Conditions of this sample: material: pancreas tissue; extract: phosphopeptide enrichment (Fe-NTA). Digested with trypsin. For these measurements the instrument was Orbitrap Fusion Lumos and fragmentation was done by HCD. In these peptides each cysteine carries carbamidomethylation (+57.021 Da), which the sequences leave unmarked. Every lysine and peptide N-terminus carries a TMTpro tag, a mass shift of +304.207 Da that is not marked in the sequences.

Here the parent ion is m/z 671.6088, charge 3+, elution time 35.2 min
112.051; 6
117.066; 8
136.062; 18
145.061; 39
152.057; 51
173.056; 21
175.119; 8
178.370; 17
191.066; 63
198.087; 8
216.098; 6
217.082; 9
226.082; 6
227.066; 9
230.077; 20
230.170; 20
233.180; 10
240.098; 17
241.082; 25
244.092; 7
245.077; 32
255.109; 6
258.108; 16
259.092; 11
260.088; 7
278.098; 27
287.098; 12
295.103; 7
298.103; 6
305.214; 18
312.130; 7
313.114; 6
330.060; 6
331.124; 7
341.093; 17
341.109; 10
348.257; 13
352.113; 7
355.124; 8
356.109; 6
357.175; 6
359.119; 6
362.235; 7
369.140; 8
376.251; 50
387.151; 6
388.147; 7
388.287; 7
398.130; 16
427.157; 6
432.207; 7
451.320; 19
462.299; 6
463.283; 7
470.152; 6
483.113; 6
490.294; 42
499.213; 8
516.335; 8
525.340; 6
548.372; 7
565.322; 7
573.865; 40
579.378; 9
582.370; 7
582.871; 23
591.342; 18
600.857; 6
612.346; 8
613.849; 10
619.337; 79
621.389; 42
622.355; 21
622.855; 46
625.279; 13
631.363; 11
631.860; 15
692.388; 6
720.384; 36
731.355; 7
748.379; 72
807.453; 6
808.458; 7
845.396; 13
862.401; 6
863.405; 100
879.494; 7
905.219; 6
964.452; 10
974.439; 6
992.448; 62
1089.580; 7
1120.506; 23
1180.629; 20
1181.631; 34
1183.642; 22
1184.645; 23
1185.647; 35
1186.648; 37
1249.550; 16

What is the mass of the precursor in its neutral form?
2011.805 Da, the result of (m/z minus 1.00728) times 3.

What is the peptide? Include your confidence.
  ANEEDEQEEGGDGASGD (99%)

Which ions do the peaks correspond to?
191.066: y2, 278.098: y3, 376.251: b1, 490.294: b2, 619.337: b3, 748.379: b4, 863.405: b5, 992.448: b6, 1120.506: b7, 1249.550: b8, 173.056: y2-H2O, 260.088: y3-H2O, 331.124: y4-H2O, 388.147: y5-H2O, 731.355: b4-NH3, 845.396: b5-H2O, 974.439: b6-H2O, 348.257: a1, 462.299: a2, 591.342: a3, 720.384: a4, 964.452: a6, 198.087: int(GAS-H2O), 216.098: int(GAS), 226.082: int(EGG-H2O), 230.077: int(GGD), 244.092: int(EGG), 287.098: int(GGDG), 359.119: int(EGGD), 369.140: int(EQE-H2O), 387.151: int(EQE), 305.214: tag ion

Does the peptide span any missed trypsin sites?
The peptide contains none.

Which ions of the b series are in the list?
b1, b2, b3, b4, b5, b6, b7 and b8.

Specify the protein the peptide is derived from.
28 kDa heat- and acid-stable phosphoprotein (Pdap1, Q3UHX2), residues 34 to 50.